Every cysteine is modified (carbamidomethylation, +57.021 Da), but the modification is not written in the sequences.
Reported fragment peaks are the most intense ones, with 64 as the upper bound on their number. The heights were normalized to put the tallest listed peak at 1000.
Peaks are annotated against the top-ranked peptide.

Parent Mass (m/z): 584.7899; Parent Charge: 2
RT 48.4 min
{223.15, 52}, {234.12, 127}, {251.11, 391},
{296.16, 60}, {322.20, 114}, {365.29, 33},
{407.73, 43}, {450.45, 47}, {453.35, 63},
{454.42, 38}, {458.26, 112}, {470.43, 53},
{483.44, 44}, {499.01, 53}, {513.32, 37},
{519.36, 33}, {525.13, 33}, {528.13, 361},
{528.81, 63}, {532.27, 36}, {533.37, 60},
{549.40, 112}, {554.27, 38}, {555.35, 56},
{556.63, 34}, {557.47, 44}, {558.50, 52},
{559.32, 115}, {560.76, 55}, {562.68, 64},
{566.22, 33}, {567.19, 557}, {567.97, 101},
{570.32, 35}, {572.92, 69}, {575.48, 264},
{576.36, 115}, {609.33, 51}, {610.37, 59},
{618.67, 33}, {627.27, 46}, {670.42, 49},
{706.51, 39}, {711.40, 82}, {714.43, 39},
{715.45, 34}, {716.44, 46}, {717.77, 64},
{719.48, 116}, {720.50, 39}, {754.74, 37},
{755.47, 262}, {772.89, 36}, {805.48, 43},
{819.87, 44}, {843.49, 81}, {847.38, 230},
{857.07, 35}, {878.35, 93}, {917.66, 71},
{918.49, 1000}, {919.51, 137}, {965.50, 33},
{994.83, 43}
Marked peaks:
  918.49 y7
  251.11 b2
  528.13 y8^2+
  847.38 y6
  919.51 y7 iso1
  234.12 b2-NH3
  719.48 y5
  559.32 y4
  322.20 b3
  458.26 y3
  711.40 b6
  610.37 b5
  223.15 a2
  720.50 y5 iso1
ID: LHAQCTPWR
Chance of being right: 0.99
Could also be: none found
Modifications: only the fixed ones
Formula: C51H77N17O13S
Calculated mass: 1167.5607 Da
Mass error: +3.8 ppm
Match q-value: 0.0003
Neutral mass: 1167.565 Da

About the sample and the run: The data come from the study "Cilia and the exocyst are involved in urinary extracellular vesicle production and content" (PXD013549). Taxon: Canis lupus familiaris. Sample details: strain: MDCK; material: extracellular vesicles from conditioned medium; medium: MEM with 5% exosome-depleted FBS; extract: ultracentrifugation pellet, tryptic digest. Proteolysis was carried out with trypsin. Instrument used: LTQ Orbitrap Elite. Fragment masses are of low resolution, good to about 0.5 m/z.